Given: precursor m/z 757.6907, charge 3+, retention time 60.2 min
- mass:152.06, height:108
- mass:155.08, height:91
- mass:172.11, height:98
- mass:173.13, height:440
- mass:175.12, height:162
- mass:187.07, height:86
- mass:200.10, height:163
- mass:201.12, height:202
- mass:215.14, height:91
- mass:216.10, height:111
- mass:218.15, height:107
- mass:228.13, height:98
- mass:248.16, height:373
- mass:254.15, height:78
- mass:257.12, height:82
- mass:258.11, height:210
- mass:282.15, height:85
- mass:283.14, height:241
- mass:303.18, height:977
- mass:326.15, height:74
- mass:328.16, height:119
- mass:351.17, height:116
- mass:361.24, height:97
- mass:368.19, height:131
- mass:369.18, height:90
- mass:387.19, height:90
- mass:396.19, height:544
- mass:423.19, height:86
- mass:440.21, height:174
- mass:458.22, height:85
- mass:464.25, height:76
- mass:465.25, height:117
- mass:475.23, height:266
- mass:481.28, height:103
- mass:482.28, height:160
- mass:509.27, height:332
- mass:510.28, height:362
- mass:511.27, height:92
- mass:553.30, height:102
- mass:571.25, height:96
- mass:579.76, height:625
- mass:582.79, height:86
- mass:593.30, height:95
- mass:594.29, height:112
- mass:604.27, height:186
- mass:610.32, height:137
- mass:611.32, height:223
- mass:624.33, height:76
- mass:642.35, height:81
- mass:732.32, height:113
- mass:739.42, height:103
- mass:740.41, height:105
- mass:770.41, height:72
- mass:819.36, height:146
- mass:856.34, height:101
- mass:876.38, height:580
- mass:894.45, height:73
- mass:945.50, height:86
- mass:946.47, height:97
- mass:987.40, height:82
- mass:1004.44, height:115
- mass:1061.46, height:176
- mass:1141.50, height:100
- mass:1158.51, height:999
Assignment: SLGEALAQQSQPGQGSQEGDQR [99%]
PTMs: none | Formula: C90H147N31O38 | Monoisotopic mass: 2270.0523 Da | Precursor error: -0.9 ppm | Backbone bonds with an ion: 15 of 21 | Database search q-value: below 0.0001 | Species: Ruegeria pomeroyi | Measured neutral mass: 2270.050 Da
Peak assignments:
155.08 internal-PG
172.11 internal-AQ-CO
173.13 a(2)
175.12 y(1)
187.07 internal-GE
200.10 internal-AQ
201.12 b(2)
216.10 internal-QS
257.12 internal-QQ
258.11 internal-QE
283.14 internal-QPG
303.18 y(2)
328.16 internal-AQQ
369.18 b(4)-H2O
387.19 b(4)
440.21 b(5)-H2O
458.22 b(5)
475.23 y(4)
553.30 b(6)-H2O
571.25 y(11)-NH3 2+
579.76 y(11) 2+
604.27 y(5)
624.33 b(7)-H2O
642.35 b(7)
732.32 y(6)
770.41 b(8)
819.36 y(7)
876.38 y(8)
987.40 y(9)-NH3
1004.44 y(9)
1061.46 y(10)
1158.51 y(11)

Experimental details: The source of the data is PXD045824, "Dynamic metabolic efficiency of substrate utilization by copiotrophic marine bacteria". The study covers Alteromonas macleodii and Ruegeria pomeroyi DSS-3. Sample conditions: strain: DSS-3; material: cells; medium: glucose + acetate. The protein sample was treated with trypsin for digestion. MS/MS acquired on Orbitrap Fusion.